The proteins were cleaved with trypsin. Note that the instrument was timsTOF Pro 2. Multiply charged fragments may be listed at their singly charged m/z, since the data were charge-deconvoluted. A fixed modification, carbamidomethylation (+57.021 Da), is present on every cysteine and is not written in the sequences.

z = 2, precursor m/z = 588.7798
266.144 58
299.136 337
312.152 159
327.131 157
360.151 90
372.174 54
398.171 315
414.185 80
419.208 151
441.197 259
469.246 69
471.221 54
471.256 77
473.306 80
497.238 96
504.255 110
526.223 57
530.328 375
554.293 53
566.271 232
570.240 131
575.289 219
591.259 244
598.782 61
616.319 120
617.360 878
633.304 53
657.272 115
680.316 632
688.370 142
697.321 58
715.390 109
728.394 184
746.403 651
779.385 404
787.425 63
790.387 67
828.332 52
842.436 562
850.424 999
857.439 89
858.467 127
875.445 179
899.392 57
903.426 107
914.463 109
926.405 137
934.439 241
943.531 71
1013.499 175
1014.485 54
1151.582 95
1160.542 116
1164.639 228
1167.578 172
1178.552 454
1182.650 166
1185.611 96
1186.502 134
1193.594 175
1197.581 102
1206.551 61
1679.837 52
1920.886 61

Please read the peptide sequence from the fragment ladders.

The precursor appears at m/z 588.7798 with charge 2+; its neutral mass is 1175.545 Da.

y series, C-terminal residue first, counted from water plus a proton (19.018):
y 419.208: +400.190 = a gap (residues unknown)
y 566.271: +147.063 = F
y 680.316: +114.045 = N
y 779.385: +99.069 = V
y 850.424: +71.039 = A
y 1013.499: +163.075 = Y
Gap between the last y ion and the whole peptide (MH+): 163.05 = Y

b series, read from the N-terminus, beginning at a proton (1.007):
b2 327.131: +326.124 = tentatively Y + Y
b3 398.171: +71.040 = A
b4 497.238: +99.067 = V

What the steps support is YYAVNF<gap 400.190>; they leave the rest open.

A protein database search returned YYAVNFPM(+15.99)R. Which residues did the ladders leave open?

The gap of 400.190 is PM(+15.99)R, calculated 400.189.
Peptide mass: 1175.543 Da (calculated).

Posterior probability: 0.99
Explained peaks: y3 = 419.21 | y4 = 566.27 | y5 = 680.32 | y6 = 779.39 | y7 = 850.42 | y8 = 1013.50 | b2 = 327.13 | b3 = 398.17 | b4 = 497.24 | y5-CH4SO = 616.32 | y6-CH4SO = 715.39 | a2 = 299.14 | a4 = 469.25